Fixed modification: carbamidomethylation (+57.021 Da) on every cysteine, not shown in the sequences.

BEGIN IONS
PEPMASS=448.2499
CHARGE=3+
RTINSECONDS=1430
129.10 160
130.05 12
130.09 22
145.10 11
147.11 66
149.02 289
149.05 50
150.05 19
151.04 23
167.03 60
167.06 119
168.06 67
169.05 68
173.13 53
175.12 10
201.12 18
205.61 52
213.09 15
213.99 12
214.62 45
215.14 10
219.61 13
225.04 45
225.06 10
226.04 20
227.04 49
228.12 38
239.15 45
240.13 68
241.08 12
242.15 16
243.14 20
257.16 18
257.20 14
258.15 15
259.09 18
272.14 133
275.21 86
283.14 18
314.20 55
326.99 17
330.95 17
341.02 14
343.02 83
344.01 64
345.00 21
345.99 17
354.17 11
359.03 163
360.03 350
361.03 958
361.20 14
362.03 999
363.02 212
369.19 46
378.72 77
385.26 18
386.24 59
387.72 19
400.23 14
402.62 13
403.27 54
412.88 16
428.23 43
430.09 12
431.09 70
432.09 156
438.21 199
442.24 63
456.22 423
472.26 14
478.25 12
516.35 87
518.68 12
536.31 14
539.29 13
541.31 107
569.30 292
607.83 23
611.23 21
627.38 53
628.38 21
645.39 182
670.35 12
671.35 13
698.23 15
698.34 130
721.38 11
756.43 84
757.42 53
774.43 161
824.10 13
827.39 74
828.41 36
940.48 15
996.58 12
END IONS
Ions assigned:
147.11 y1 +K
275.21 y2 +K
403.27 y3 +Q
516.35 y4 +I
645.39 y5 +E
774.43 y6 +E
387.72 y6++
536.31 y9++ +PSL
272.14 b2 +RD
369.19 b3 +P
456.22 b4 +S
569.30 b5 +L
698.34 b6 +E
827.39 b7 +E
940.48 b8 +I
129.10 y1-H2O
130.09 y1-NH3
257.20 y2-H2O
385.26 y3-H2O
386.24 y3-NH3
627.38 y5-H2O
314.20 y5-H2O++
756.43 y6-H2O
378.72 y6-H2O++
438.21 b4-H2O
219.61 b4-H2O++
428.23 a4
541.31 a5
670.35 a6
442.24 p-H2O+++
Match: RDPSLEEIQKK
Est. probability: 99%
Modified residues: none | Precursor error: +2.0 ppm | Intensity explained: 36% | Backbone bonds with an ion: 9 of 10 | Protein's organism: Homo sapiens | Precursor neutral mass: 1341.728 Da | Residues the ladder does not order: R1-D2

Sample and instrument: Sample organism: Homo sapiens. For digestion, trypsin was used. Dissociation method: HCD.